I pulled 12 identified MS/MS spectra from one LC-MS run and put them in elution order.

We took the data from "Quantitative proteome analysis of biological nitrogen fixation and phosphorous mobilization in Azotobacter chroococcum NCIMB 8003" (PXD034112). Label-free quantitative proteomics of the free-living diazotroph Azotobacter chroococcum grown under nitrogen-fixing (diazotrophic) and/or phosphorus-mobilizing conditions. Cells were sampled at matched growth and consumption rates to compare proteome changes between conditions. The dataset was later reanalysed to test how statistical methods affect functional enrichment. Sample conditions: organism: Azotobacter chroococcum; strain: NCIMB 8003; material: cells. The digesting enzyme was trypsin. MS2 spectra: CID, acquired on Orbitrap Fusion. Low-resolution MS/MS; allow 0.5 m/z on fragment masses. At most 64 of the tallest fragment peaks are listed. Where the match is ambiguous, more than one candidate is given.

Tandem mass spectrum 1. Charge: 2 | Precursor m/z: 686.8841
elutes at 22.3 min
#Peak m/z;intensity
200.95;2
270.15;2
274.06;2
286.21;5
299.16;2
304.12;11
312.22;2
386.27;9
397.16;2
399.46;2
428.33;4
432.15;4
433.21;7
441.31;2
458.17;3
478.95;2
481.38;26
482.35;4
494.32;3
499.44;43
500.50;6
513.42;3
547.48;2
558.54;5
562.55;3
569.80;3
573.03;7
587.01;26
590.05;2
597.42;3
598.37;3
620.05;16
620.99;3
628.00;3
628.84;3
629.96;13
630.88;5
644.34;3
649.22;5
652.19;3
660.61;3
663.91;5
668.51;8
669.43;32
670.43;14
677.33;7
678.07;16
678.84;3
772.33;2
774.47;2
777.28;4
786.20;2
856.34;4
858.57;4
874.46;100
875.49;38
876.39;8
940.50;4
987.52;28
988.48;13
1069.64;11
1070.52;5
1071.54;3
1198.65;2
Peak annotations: 304.12 y2 +ER, 433.21 y3 +E, 649.22 y5 +SE, 874.46 y7 +PK, 987.52 y8 +L, 494.32 y8^2, 587.01 y10^2 +GK, 386.27 b4, 499.44 b5 +L, 940.50 b9, 1069.64 b10 +E, 1198.65 b11 +E, 286.21 y2-18, 856.34 y7-18, 481.38 b5-18, 678.07 precursor-18^2, 500.50 b5 iso1, 875.49 y7 iso1, 988.48 y8 iso1, 1070.52 b10 iso1
Best hit: SIGKLPKSEEER, very strong, 99%

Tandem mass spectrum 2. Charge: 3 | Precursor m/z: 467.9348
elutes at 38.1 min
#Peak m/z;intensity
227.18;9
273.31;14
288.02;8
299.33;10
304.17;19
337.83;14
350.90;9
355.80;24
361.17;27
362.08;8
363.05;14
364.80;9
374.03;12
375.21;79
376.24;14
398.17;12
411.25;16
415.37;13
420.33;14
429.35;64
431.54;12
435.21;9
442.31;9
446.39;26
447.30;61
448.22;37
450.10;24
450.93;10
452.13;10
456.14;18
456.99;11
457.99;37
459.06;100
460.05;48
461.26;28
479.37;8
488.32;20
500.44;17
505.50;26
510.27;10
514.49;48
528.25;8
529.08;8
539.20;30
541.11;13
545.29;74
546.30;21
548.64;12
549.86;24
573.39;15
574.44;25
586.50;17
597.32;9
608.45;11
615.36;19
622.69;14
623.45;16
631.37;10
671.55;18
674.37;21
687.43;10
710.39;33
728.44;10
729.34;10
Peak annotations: 304.17 y2 +ER, 375.21 y3 +A, 488.32 y4 +L, 545.29 y5 +G, 674.37 y6 +E, 337.83 y6^2, 615.36 b6, 728.44 b7 +L, 364.80 b7^2, 429.35 b8^2 +E, 457.99 b9^2 +G, 514.49 b10^2 +L, 549.86 b11^2 +A, 510.27 b5-18, 710.39 b7-18, 528.25 b5 or y5-17, 376.24 y3 iso1, 546.30 y5 iso1
Best hit: KAVQTSLEGLAER, very strong, 99%

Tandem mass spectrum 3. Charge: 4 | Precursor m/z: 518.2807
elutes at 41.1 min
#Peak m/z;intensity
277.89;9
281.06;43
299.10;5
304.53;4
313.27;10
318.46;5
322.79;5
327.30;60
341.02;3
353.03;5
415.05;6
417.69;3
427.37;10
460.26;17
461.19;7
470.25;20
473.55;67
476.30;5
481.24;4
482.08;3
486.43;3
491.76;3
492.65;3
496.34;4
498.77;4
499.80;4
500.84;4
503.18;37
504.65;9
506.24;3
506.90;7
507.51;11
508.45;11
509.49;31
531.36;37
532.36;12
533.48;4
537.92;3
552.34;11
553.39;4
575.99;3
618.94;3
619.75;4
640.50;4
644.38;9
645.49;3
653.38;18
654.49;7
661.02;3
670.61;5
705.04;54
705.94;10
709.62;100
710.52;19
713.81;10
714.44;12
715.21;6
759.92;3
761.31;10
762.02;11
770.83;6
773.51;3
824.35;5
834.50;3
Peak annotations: 460.26 y4, 531.36 y5 +A, 644.38 y6 +I, 773.51 y7 +E, 709.62 y12^2, 473.55 y12^3, 759.92 y13^2 +T, 481.24 b5, 552.34 b6 +A, 653.38 b7 +T, 713.81 b13^2, 705.04 b13-18^2, 327.30 b3 or b7^2, 509.49 b10-18^2 or y9-18^2, 461.19 y4 iso1, 532.36 y5 iso1, 553.39 b6 iso1, 645.49 y6 iso1, 654.49 b7 iso1
Best hit: ARVPGATPERFDEIANQAK, very strong, 99%

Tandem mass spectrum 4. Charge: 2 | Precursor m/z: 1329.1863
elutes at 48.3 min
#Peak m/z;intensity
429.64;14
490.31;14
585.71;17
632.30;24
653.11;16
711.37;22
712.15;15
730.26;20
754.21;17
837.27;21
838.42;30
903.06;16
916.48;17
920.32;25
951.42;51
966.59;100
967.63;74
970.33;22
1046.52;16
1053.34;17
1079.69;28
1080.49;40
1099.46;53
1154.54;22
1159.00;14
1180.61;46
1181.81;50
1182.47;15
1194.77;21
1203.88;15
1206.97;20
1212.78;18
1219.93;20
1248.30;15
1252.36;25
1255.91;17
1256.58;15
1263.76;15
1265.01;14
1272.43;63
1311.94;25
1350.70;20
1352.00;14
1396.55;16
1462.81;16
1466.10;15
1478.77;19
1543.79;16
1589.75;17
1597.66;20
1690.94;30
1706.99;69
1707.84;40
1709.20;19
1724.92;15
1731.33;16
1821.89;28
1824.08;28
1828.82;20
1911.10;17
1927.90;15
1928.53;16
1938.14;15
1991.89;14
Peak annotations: 966.59 y8, 1079.69 y9 +I, 1180.61 y10 +T, 1706.99 y15, 1821.89 y16 +D, 951.42 b9, 1828.82 b17, 1927.90 b18 +V, 1212.78 y22-18^2, 632.30 b6-18, 1350.70 y12 or a13, 967.63 y8 iso1, 1707.84 y15 iso1
Best hit: SQVFSTADDNQNAVTIHVLQGERK, strong, 90%

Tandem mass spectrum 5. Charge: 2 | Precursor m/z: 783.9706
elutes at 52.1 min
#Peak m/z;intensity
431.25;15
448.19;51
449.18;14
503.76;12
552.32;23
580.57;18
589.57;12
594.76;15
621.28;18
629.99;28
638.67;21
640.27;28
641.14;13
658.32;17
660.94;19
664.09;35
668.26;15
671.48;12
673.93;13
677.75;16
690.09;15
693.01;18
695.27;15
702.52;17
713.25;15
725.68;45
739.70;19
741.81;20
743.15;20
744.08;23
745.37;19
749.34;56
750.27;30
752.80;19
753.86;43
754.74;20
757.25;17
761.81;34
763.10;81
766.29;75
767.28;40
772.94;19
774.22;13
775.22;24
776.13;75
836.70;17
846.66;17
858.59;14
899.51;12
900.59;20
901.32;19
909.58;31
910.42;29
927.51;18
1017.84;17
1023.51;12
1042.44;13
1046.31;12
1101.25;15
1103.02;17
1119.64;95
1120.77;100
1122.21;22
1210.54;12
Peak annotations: 909.58 y9, 1119.64 y11 +PL, 702.52 y13^2 +QR, 448.19 b3 +YQR, 658.32 b5 +PL, 927.51 b8 +GLV, 431.25 b3-17, 640.27 y6 or b5-18, 775.22 precursor-18^2, 449.18 b3 iso1
Best hit: YQRPLGLVPTIGPR, strong, 90%

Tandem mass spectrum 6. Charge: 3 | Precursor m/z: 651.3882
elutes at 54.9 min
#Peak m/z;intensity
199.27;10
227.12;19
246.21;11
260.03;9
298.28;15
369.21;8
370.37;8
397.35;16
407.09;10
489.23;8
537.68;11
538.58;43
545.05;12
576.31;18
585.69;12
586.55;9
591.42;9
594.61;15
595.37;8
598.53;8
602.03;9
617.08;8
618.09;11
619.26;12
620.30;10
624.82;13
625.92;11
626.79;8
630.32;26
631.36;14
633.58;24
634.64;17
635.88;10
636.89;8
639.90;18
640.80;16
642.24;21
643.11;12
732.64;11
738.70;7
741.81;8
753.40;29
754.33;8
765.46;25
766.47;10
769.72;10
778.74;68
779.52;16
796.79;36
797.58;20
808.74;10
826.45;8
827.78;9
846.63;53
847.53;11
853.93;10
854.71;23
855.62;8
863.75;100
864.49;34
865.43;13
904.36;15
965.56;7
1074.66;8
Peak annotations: 246.21 y2 +VK, 489.23 y4 +QD, 765.46 y6 +LY, 864.49 y7 +V, 965.56 y8 +T, 778.74 y13^2, 863.75 y15^2 +AV, 576.31 y15^3, 227.12 b2 +LI, 298.28 b3 +A, 397.35 b4 +V, 545.05 b10^2, 594.61 b11^2 +V, 732.64 b13^2 +LY, 796.79 b14^2 +Q, 853.93 b15^2 +D, 199.27 a2 or b4^2, 766.47 y6 iso1, 865.43 y7 iso1
Best hit: LIAVPHDKLTVLYQDVK, very strong, 99%

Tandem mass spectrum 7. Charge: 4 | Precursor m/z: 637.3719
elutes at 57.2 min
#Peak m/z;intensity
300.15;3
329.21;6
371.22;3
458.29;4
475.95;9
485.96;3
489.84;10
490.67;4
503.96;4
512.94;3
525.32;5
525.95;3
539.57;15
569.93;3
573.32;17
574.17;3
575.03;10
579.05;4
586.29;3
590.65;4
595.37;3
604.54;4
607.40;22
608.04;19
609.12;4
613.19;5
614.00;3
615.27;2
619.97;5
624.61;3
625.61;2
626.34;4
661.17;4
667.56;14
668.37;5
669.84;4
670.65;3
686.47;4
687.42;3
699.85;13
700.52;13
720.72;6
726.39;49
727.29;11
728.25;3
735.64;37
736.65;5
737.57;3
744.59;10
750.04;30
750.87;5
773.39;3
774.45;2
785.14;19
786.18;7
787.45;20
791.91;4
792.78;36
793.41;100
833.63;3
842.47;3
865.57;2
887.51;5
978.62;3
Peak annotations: 607.40 y12^2, 699.85 y14^2 +NA, 735.64 y15^2 +A, 785.14 y16^2 +V, 726.39 y21^3, 750.04 y22^3 +A, 792.78 y23^3 +E, 300.15 b3 +AVE, 371.22 b4 +A, 865.57 b8, 978.62 b9 +I, 489.84 b9^2, 539.57 b10^2 +V, 575.03 b11^2 +A, 667.56 b13^2 +NA
Best hit: AVEAPLRQIVANAGGEPSVVVDKVK, very strong, 99%

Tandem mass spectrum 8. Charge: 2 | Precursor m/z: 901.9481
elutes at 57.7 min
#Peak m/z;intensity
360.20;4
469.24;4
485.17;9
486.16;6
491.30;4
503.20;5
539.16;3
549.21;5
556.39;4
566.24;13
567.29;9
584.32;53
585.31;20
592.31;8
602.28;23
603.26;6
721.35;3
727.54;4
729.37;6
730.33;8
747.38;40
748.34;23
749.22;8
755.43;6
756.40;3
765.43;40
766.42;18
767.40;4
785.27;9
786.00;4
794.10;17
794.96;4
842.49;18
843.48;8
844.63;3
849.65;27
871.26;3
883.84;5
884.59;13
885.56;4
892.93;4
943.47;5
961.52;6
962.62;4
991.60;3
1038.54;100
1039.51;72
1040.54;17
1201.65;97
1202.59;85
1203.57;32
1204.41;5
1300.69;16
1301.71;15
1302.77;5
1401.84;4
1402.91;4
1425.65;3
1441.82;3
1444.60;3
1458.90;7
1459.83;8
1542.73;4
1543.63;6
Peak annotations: 360.20 y3 +VNK, 491.30 y4 +M, 592.31 y5 +T, 755.43 y6 +Y, 842.49 y7 +S, 1038.54 y9 +PV, 1201.65 y10 +Y, 1300.69 y11 +V, 1401.84 y12 +T, 1458.90 y13 +G, 730.33 y13^2, 794.10 y14^2 +Q, 503.20 b5, 602.28 b6 +V, 765.43 b7 +Y, 961.52 b9 +PV, 1542.73 b14, 1441.82 y13-17, 485.17 b5-18, 584.32 b6-18, 747.38 b7-18, 943.47 b9-18, 1425.65 b13-18, 892.93 precursor-18^2, 603.26 b6 iso1, 756.40 y6 iso1, 766.42 b7 iso1, 843.48 y7 iso1, 962.62 b9 iso1, 1039.51 y9 iso1, 1202.59 y10 iso1, 1301.71 y11 iso1, 1402.91 y12 iso1, 1459.83 y13 iso1
Best hit: DTQGTVYPVSYTMVNK, very strong, 99%

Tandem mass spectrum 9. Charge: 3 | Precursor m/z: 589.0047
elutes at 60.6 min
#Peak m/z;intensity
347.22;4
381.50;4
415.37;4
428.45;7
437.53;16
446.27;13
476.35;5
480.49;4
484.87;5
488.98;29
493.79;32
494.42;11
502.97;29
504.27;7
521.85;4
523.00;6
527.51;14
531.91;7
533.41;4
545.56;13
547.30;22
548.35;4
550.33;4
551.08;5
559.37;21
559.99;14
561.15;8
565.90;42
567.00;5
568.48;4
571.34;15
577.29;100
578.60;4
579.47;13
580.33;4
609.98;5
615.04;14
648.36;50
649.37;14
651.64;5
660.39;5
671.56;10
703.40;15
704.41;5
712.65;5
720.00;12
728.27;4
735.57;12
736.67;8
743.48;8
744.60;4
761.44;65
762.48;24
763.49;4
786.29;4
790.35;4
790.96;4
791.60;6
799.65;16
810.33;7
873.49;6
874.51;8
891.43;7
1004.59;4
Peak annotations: 347.22 y3 +AEK, 446.27 y4 +V, 648.36 y6 +TT, 761.44 y7 +L, 874.51 y8 +I, 531.91 y10^2 +ST, 703.40 b7, 790.35 b8 +S, 891.43 b9 +T, 1004.59 b10 +I, 502.97 b10^2, 559.37 b11^2 +L, 660.39 b13^2 +TT, 743.48 y7-18, 873.49 b9-18, 493.79 b10-18^2, 547.30 y5 or b5, 649.37 y6 iso1, 704.41 b7 iso1, 744.60 y7-18 iso1, 762.48 y7 iso1
Best hit: AAKEFGVSTILTTVAEK, very strong, 99%

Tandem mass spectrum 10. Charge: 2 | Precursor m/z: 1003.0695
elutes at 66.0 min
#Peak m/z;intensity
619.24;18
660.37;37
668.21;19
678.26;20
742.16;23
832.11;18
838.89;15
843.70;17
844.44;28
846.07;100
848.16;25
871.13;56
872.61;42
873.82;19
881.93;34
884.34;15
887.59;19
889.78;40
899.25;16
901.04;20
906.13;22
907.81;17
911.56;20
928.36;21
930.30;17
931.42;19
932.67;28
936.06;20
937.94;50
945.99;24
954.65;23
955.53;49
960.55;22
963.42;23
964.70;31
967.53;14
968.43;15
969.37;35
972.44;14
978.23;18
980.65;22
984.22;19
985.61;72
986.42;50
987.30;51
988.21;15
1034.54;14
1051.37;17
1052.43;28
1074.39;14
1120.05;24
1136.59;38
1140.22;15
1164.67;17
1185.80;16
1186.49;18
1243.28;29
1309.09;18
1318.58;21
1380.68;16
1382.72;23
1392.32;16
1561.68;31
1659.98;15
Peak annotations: 980.65 y8, 1051.37 y9 +A, 1164.67 y10 +I, 1380.68 y12 +SE, 937.94 y17^2, 954.65 b9, 963.42 y8-17, 1034.54 y9-17, 1136.59 b11-17
Best hit: MIAPVLSEIAKDYEGKLK, strong, 90%

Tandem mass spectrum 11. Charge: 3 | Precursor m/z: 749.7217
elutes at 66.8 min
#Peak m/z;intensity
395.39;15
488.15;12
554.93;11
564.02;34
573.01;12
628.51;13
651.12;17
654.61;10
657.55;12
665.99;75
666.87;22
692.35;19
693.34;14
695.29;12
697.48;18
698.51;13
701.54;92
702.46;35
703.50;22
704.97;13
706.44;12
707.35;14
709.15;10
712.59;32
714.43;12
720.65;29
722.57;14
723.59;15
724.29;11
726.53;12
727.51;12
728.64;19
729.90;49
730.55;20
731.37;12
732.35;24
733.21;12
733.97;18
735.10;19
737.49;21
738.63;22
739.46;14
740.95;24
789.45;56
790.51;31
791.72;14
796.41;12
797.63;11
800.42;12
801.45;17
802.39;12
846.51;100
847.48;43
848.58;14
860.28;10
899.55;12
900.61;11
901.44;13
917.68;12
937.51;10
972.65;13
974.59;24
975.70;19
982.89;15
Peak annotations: 692.35 y6, 789.45 y7 +P, 846.51 y8 +G, 917.68 y9 +A, 974.59 y10 +G, 738.63 y15^2, 860.28 y17^2 +DQ, 901.44 b9, 573.01 b12^2 +ATA, 665.99 b14^2 +EG, 701.54 b15^2 +A, 729.90 b16^2 +G, 564.02 b12-18^2, 790.51 y7 iso1, 847.48 y8 iso1
Best hit: LTVAGSDQEATAEGAGPVDAIFK, strong, 90%

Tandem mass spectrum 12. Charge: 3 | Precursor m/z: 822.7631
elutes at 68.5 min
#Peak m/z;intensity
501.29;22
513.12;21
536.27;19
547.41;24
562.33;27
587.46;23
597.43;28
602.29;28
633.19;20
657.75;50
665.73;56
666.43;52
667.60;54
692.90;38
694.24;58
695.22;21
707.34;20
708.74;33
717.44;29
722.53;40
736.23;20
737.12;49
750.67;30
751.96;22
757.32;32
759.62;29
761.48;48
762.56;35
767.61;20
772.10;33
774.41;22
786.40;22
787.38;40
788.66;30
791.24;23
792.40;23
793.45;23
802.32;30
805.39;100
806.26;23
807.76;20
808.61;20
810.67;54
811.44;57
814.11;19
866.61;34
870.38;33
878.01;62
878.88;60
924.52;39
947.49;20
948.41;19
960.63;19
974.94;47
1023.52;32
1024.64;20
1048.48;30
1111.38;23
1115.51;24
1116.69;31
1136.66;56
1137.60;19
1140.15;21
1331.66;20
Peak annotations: 562.33 y5, 633.19 y6 +A, 761.48 y8 +GA, 947.49 y10 +GE, 1115.51 y12 +PA, 665.73 y15^2 +GTG, 722.53 y16^2 +I, 772.10 y17^2 +V, 924.52 b8, 1023.52 b9 +V, 1136.66 b10 +I, 1111.38 b23^2, 667.60 b13-18^2, 1024.64 b9 iso1, 1137.60 b10 iso1
Best hit: AVYNYDVVVIGTGPAGEGAAMNAVK, strong, 90%